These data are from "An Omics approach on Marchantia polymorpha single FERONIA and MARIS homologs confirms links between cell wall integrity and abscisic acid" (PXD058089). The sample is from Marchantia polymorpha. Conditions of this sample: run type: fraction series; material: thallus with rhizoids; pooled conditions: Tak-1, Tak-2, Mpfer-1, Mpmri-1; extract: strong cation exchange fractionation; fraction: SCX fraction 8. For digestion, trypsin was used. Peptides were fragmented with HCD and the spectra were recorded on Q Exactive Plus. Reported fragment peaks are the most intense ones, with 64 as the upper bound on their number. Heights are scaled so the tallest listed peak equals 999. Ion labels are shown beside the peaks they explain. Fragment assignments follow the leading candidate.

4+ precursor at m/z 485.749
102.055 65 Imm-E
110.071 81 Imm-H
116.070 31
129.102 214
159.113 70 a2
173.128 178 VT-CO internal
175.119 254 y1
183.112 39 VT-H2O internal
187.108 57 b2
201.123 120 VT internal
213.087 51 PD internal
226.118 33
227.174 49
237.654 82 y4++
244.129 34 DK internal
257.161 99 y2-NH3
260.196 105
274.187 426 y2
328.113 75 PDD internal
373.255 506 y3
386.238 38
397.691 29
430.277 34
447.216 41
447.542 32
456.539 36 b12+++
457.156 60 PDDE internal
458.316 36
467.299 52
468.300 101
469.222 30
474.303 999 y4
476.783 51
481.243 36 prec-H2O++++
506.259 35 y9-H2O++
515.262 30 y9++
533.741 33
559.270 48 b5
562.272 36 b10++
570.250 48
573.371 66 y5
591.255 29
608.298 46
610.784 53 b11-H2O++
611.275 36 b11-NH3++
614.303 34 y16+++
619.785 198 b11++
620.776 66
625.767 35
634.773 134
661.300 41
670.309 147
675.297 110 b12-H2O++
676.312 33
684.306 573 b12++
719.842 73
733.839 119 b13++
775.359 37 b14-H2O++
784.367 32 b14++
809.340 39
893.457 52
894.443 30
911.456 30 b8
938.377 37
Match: VSDKESKHPDDEVTVVR (confidence 99%)
Mods: none
Elemental formula: C81H134N24O31
Monoisotopic mass: 1938.9647 Da
Share of listed intensity explained: 73%
Cleavages seen: 11 of 16
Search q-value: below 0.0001
Source protein: LysM domain-containing protein (AXG93_4448s1050, A0A176VD03)
Position in protein: 942-958
Neutral mass: 1938.967 Da
Stretches of unproven order: D3-E5, S6-H8, P9-D10